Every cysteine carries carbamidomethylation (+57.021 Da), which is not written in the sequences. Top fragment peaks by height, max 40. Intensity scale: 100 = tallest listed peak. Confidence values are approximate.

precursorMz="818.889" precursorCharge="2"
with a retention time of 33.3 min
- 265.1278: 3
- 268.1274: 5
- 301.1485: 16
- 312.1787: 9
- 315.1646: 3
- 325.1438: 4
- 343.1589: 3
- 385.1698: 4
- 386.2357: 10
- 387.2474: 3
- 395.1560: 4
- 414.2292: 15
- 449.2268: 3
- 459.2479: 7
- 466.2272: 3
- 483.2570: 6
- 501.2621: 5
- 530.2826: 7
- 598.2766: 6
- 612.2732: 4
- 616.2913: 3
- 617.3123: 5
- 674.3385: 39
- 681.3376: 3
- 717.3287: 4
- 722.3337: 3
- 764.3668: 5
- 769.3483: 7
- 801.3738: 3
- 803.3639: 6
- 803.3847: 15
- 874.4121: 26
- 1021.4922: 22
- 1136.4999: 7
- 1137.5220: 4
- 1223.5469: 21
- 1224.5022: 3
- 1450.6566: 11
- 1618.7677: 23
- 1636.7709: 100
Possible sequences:
1) VSNLSDFAEGSAFHR (prob. 99%)
Modifications: none
Chemical formula: C71H105N21O24
Monoisotopic mass: 1635.7641 Da
Backbone bonds with an ion: 13 of 14
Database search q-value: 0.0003
Stretches of unproven order: H14-R15
Fragment ions:
* 312.18 = y(2)
* 459.25 = y(3)
* 530.28 = y(4)
* 617.31 = y(5)
* 674.34 = y(6)
* 803.38 = y(7)
* 874.41 = y(8)
* 1021.49 = y(9)
* 1136.50 = y(10)
* 1223.55 = y(11)
* 612.27 = y(11)++
* 1450.66 = y(13)
* 769.35 = y(14)++
* 301.15 = b(3)
* 414.23 = b(4)
* 501.26 = b(5)
* 616.29 = b(6)
* 717.33 = y(13)-NH3++
* 483.26 = b(5)-H2O
* 598.28 = b(6)-H2O
* 386.24 = a(4)
* 1636.77 = precursor
* 315.16 = int. SNL

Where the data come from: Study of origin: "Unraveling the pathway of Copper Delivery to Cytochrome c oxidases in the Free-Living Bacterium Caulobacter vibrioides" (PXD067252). The sample material stems from Caulobacter vibrioides NA1000. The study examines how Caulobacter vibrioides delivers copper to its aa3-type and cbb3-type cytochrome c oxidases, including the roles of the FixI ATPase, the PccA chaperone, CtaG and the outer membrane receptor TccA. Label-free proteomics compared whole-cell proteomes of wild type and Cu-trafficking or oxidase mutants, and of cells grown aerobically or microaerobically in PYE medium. Sample details: strain: NA1000; material: whole cells. Cleaved with trypsin. Mass spectrometer: timsTOF Pro.